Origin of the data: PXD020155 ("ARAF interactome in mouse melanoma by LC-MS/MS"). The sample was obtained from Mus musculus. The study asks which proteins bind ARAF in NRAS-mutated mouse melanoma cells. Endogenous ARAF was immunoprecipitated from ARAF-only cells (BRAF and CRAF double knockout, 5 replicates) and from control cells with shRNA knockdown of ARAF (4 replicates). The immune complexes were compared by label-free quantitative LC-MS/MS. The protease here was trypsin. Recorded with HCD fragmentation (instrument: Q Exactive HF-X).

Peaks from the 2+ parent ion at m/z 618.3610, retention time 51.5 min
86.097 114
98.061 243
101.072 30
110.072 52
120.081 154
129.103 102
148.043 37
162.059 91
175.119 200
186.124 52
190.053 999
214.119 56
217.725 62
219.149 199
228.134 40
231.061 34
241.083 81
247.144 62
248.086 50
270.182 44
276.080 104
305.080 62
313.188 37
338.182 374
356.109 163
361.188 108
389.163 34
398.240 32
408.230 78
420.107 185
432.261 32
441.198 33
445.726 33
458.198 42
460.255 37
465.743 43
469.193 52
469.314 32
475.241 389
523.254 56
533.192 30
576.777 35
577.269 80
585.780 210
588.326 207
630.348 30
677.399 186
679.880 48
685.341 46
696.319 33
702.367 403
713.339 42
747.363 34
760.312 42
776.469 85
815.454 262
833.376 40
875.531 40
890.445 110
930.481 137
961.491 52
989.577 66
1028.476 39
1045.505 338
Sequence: FVNVVPTFGKK (prob. 90%)
Modifications: none
Calculated mass: 1234.7074 Da
Precursor mass error: +0.0 ppm
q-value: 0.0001
From protein: Ubiquitin-like FUBI-ribosomal protein eS30 fusion protein (Fau, P62862)
Precursor neutral mass: 1234.707 Da
Order taken from the database: F1-V2, P6-K11
Ion assignments: [(120.08, "imm F"), (129.10, "y_1-H2O"), (219.15, "a_2"), (247.14, "b_2"), (361.19, "b_3"), (432.26, "a_4"), (460.26, "b_4"), (677.40, "y_6"), (776.47, "y_7"), (875.53, "y_8"), (989.58, "y_9")]